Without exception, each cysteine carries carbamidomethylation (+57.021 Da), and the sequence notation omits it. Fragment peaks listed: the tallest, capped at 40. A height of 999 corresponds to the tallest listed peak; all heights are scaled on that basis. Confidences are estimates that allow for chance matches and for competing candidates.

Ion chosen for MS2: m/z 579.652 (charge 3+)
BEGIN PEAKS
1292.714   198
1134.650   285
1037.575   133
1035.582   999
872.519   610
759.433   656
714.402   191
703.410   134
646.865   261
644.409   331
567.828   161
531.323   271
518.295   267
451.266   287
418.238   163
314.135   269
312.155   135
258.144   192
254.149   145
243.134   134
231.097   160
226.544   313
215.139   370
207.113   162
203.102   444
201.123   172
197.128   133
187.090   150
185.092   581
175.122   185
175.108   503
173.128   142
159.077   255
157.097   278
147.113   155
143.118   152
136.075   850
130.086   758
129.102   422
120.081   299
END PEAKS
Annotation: 418.238 is y3; 531.323 is y4; 644.409 is y5; 759.433 is y6; 872.519 is y7; 1035.582 is y8; 518.295 is y8(2+); 1134.650 is y9; 567.828 is y9(2+); 1292.714 is y11; 646.865 is y11(2+); 703.410 is y12(2+); 203.102 is b2; 185.092 is b2-H2O; 314.135 is b3-H2O; 175.108 is a2; 159.077 is int. SA; 173.128 is int. LS-CO; 201.123 is int. LS; 215.139 is int. EL-CO; 231.097 is int. TE; 243.134 is int. EL; 258.144 is int. SAV; 136.075 is Y immonium
Possible peptides:
  TTELSAVYLDILKDR, probability 0.99
Explained intensity: 68%
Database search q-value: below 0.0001
Taxon: Fervidobacterium pennivorans
Specificity: one end was not made by the enzyme
Order taken from the database: S5-A6, K13-R15

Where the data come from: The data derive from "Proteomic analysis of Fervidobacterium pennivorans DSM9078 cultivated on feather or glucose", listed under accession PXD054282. The sample is from Fervidobacterium pennivorans DSM 9078. Recorded for this sample: strain: DSM 9078; genome: CP003260. Digestion of the proteins employed trypsin. Which instrument? Orbitrap Exploris 480.